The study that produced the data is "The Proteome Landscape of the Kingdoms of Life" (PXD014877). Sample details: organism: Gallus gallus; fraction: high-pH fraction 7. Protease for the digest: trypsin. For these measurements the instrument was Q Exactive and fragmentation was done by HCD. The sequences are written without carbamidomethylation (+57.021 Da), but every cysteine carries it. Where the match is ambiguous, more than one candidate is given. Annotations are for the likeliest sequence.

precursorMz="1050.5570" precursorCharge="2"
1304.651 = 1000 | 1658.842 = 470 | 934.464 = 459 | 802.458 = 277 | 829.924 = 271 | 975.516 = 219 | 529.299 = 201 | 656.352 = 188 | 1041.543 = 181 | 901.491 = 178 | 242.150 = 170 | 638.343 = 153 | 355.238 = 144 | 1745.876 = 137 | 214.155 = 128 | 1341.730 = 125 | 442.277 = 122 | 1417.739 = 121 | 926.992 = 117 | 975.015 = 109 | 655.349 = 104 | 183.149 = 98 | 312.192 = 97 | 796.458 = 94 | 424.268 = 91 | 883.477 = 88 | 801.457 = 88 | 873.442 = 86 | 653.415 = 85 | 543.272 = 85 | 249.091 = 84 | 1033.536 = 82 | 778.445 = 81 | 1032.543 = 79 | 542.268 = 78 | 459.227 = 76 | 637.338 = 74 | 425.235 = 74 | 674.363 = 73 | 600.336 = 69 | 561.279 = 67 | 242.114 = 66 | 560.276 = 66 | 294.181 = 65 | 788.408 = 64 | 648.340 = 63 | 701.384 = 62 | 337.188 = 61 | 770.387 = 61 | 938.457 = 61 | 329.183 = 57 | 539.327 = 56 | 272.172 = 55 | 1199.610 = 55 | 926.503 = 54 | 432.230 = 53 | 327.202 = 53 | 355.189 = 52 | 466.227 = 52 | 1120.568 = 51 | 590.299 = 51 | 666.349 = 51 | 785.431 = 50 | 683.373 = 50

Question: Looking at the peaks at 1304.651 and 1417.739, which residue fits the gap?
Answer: With a residue mass of 113.084, leucine or isoleucine (L/I) matches the gap of 113.088.

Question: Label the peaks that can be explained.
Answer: 214.155 = a2, 242.114 = internal-SPG, 242.150 = b2, 272.172 = y2, 355.238 = b3, 666.349 = b7-NH3, 683.373 = b7, 778.445 = b8-H2O, 796.458 = b8, 829.924 = y16++, 873.442 = y17++, 934.464 = y8, 1033.536 = y9, 1041.543 = precursor-H2O++, 1120.568 = y10, 1304.651 = y12, 1417.739 = y13, 1658.842 = y16, 1745.876 = y17

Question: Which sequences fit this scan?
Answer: QLLSPGSLPSSVPSEFTTPR (0.99)

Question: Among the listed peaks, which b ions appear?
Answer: b2, b3, b7 and b8.

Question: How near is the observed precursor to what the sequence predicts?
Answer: That is an error of +4.6 ppm, since the calculated m/z is 1050.5522.